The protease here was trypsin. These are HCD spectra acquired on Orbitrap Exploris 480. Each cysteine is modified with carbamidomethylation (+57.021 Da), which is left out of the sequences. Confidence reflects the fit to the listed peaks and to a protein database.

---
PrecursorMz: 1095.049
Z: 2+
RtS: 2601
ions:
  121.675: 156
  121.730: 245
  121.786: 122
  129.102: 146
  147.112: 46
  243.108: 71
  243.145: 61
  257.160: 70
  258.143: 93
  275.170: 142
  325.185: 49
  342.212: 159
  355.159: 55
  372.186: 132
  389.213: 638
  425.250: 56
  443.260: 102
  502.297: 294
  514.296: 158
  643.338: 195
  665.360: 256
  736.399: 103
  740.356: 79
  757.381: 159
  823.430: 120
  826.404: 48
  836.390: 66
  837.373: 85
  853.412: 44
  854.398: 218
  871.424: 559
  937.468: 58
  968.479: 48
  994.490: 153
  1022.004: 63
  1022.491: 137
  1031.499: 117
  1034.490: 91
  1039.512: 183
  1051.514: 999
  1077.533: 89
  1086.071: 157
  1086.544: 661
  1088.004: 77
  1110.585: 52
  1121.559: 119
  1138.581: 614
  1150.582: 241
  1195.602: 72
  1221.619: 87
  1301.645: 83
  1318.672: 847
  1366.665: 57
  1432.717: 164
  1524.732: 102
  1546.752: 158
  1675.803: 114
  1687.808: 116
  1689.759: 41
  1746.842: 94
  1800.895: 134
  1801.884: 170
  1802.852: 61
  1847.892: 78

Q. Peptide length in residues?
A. The peptide is 21 residues long.

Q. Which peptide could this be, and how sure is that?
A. KNVTAENNPAVGGNSAYINQK (confidence 99%)

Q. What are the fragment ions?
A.
m/z 1051.51: y10
m/z 1318.67: y13
m/z 1086.54: precursor-NH3²⁺
m/z 389.21: y3
m/z 1138.58: b11
m/z 871.42: b8
m/z 502.30: y4
m/z 665.36: y5
m/z 1150.58: y11
m/z 854.40: b8-NH3
m/z 643.34: b6
m/z 1039.51: b10
m/z 1801.88: b18 13C
m/z 1432.72: y14
m/z 342.21: b3
m/z 757.38: b7
m/z 1546.75: y15
m/z 514.30: b5
m/z 994.49: y9
m/z 129.10: y1-H2O
m/z 275.17: y2
m/z 1022.49: b10-NH3
m/z 1800.90: b18
m/z 372.19: y3-NH3
m/z 823.43: y7
m/z 1121.56: b11-NH3
m/z 1687.81: b17
m/z 1675.80: y16
m/z 736.40: y6
m/z 443.26: b4
m/z 1524.73: b16
m/z 1746.84: y17
m/z 258.14: y2-NH3
m/z 1034.49: y10-NH3
m/z 1221.62: y12
m/z 1301.65: y13-NH3
m/z 740.36: b7-NH3
m/z 1847.89: y18
m/z 1195.60: b12
m/z 243.11: int NQ
m/z 257.16: y2-H2O
m/z 1022.00: b20²⁺
m/z 243.15: b2
m/z 937.47: y8
m/z 1366.67: b14
m/z 425.25: b4-H2O
m/z 1110.59: a11
m/z 325.19: b3-NH3
m/z 968.48: b9
m/z 147.11: y1
m/z 853.41: b8-H2O

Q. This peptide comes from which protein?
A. TonB-dependent receptor (DW712_00545, A0A414LKT0, Bacteroides intestinalis), residues 510 to 530 (other genes whose proteins hold it: 1).